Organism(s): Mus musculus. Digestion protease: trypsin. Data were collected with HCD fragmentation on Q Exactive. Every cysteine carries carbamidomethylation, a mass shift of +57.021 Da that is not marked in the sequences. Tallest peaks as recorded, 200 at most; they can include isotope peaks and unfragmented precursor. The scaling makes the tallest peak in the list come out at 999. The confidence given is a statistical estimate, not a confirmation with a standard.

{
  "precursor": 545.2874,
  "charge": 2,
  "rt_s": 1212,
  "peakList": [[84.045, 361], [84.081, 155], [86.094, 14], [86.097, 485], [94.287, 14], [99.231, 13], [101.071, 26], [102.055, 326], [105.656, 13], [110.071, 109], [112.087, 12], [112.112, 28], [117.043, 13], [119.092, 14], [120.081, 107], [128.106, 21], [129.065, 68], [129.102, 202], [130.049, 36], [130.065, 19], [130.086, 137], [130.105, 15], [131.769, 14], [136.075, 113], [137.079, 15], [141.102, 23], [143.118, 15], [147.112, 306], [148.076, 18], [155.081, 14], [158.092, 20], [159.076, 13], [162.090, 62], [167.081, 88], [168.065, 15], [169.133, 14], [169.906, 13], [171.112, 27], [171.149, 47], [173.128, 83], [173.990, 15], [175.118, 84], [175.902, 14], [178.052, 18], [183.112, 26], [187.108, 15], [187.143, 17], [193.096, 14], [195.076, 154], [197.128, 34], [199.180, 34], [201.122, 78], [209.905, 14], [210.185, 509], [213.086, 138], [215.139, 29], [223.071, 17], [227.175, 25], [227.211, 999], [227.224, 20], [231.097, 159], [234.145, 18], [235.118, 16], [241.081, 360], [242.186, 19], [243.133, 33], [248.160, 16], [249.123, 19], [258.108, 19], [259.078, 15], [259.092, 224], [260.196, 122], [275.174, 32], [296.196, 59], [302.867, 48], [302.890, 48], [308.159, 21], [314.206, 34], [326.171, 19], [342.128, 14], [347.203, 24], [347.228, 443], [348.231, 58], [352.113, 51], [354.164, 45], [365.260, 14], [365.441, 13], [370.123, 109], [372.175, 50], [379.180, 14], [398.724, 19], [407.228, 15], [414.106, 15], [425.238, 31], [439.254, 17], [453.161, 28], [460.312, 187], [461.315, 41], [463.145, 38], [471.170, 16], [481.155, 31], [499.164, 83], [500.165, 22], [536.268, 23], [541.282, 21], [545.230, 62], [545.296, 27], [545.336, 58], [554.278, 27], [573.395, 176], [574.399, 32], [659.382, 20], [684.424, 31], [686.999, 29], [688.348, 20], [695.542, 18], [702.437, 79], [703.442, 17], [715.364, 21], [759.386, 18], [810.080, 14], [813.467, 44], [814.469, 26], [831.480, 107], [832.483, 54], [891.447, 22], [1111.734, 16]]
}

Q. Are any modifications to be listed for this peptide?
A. No modifications to list.

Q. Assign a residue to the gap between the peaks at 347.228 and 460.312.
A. Subtraction gives 113.084, which matches the residue mass of leucine or isoleucine (L/I) (113.084).

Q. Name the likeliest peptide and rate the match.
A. EEEELISLK [99%]

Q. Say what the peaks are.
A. imm E-H2O 84.045; imm K-NH3 84.081; imm L/I 86.097; a1+ 102.055; y1-H2O+ 129.102; y1-NH3+ 130.086; y1+ 147.112; int(IS-CO) 173.128; int(IS-H2O) 183.112; int(LI-CO) 199.180; int(IS) 201.122; int(EL-CO) 215.139; int(LI) 227.175; a2+ 231.097; b2-H2O+ 241.081; y2-H2O+ 242.186; int(EL) 243.133; b2+ 259.092; y2+ 260.196; int(LIS-H2O) 296.196; int(LIS) 314.206; y3+ 347.228; y3+ iso1 348.231; int(EEL-H2O) 354.164; b3-H2O+ 370.123; int(EEL) 372.175; y4+ 460.312; y4+ iso1 461.315; b4-H2O+ 499.164; b4-H2O+ iso1 500.165; y5+ 573.395; y5+ iso1 574.399; y6-H2O+ 684.424; y6+ 702.437; y6+ iso1 703.442; y7-H2O+ 813.467; y7-H2O+ iso1 814.469; y7+ 831.480; y7+ iso1 832.483

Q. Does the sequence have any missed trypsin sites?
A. No site was missed.